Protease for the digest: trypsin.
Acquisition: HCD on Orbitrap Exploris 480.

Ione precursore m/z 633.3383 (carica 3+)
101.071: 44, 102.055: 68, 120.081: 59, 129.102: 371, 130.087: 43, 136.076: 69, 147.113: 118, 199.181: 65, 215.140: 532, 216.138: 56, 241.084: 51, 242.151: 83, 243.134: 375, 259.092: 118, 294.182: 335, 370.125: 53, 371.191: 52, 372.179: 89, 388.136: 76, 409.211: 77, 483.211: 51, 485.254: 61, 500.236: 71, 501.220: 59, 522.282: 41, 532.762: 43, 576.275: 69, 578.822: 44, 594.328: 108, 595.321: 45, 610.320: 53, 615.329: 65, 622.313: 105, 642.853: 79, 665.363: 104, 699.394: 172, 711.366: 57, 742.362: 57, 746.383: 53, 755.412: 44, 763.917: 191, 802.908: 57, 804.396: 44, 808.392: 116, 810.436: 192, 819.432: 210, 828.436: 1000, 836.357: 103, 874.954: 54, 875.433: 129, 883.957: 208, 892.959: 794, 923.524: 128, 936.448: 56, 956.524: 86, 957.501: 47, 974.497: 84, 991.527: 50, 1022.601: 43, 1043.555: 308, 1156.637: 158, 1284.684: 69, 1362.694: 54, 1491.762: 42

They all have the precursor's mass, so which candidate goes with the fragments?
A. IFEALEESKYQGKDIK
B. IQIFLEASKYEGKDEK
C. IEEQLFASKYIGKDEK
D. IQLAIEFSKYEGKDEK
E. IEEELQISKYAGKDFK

E
b and y ions that find a matching peak: 3 for A, 3 for B, 7 for C, 3 for D and 19 for E.

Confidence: very high, 99%
Marked peaks: 101.071: Q immonium, 102.055: E immonium, 120.081: F immonium, 129.102: y(1)-H2O, 130.087: y(1)-NH3, 136.076: Y immonium, 147.113: y(1), 215.140: a(2), 241.084: internal EE-H2O, 242.151: internal LQ, 243.134: b(2), 259.092: internal EE, 294.182: y(2), 370.125: internal EEE-H2O, 371.191: internal ELQ, 372.179: b(3), 388.136: internal EEE, 409.211: y(3), 483.211: b(4)-H2O, 500.236: internal EELQ, 501.220: b(4), 522.282: y(9)++, 578.822: y(10)++, 594.328: y(5), 642.853: y(11)++, 665.363: y(6), 699.394: y(12)++, 742.362: b(6), 763.917: y(13)++, 802.908: b(14)++, 819.432: y(14)-H2O++, 883.957: y(15)-H2O++, 892.959: y(15)++, 956.524: y(8), 1043.555: y(9), 1156.637: y(10)